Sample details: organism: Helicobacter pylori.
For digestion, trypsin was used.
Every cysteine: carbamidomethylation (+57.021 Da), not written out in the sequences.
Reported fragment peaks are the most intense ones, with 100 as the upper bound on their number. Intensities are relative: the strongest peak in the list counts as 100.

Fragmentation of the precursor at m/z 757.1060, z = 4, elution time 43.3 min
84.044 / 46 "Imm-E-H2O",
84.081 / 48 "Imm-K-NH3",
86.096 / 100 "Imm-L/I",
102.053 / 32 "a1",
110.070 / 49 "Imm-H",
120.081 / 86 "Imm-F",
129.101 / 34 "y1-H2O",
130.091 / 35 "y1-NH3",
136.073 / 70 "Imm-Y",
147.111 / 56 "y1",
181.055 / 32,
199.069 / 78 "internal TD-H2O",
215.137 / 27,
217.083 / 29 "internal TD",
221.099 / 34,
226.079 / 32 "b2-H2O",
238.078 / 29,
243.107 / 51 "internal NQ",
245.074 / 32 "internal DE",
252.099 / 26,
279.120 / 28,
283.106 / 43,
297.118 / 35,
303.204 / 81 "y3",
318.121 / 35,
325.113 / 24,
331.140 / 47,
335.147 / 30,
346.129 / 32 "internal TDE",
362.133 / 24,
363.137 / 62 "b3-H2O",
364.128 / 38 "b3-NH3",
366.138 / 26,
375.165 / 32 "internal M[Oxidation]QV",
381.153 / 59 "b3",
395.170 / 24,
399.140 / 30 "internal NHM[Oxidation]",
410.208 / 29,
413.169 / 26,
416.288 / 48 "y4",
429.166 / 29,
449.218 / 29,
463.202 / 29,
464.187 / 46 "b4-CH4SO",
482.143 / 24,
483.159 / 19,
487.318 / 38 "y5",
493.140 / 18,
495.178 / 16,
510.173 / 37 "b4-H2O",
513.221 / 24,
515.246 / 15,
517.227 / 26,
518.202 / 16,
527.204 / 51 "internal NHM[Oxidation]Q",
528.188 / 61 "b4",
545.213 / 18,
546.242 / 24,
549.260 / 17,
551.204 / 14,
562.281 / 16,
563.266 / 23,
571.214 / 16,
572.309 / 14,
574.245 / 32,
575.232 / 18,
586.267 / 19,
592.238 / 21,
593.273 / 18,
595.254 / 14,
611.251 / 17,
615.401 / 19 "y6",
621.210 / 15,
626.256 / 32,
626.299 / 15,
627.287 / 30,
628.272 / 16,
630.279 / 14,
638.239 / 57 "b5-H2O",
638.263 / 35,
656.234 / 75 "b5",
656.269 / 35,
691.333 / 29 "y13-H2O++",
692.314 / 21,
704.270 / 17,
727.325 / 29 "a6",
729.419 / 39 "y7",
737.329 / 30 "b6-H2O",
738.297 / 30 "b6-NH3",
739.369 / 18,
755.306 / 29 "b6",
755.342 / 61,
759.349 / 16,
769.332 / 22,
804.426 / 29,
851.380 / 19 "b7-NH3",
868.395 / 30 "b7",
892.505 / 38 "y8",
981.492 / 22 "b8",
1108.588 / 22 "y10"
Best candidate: ENHM[Oxidation]QVLLEGNTDEFGSSEYNQALGVK
Posterior probability: 0.99
Modifications: oxidation on M4
Precursor error: +5.9 ppm
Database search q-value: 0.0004
Order not shown by the fragments: E1-H3, E9-S17, S18-E19, G25-V26